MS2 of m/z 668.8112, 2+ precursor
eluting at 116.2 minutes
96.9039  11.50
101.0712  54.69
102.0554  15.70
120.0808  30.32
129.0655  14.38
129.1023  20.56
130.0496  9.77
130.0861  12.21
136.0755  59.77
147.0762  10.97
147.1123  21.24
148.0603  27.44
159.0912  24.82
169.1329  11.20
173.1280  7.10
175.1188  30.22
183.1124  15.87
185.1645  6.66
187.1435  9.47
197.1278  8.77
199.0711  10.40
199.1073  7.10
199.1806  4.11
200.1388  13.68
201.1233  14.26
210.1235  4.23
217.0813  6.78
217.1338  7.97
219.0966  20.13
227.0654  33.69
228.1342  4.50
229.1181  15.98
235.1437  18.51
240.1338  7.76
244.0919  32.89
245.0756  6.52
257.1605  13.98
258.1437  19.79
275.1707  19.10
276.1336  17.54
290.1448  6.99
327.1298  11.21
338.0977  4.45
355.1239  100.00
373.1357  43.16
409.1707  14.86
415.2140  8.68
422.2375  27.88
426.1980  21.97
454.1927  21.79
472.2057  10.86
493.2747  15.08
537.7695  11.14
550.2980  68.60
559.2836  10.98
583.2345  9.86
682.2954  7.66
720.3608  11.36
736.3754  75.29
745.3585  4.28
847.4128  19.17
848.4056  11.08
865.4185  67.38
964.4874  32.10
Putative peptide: EDQVEWGAFQK
Probability: 99%
PTMs: none
Molecular formula: C60H85N15O20
Calculated monoisotopic mass: 1335.6095 Da
Explained intensity: 69%
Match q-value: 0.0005
Cleavage: one end was not made by the enzyme
Annotation:
355.12: b3-H2O
736.38: y6
550.30: y5
865.42: y7
101.07: immonium Q
373.14: b3
227.07: b2-H2O
244.09: int(DQ)
964.49: y8
120.08: immonium F
422.24: y3
159.09: immonium W
454.19: b4-H2O
147.11: y1
129.10: y1-H2O
258.14: y2-NH3
847.41: y7-H2O
275.17: y2
276.13: int(FQ)
229.12: int(VE)
102.06: a1
493.27: y4
129.07: int(GA)
201.12: int(VE-CO)
257.16: y2-H2O
200.14: int(QV-CO)
130.09: y1-NH3
537.77: y9-H2O++
472.21: b4
583.23: b5-H2O
217.08: a2
245.08: b2
228.13: int(QV)

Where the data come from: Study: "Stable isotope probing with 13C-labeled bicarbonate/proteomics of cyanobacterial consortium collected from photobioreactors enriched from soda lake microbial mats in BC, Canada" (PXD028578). Organism: Phormidium sp. OSCR. Sample details: material: cell pellet; treatment: 13C-bicarbonate (2% 13C); setting: stirred photobioreactor, 16:8 h light:dark. The proteins were cleaved with trypsin. The peptide ions were fragmented by HCD; the mass spectrometer was Q Exactive.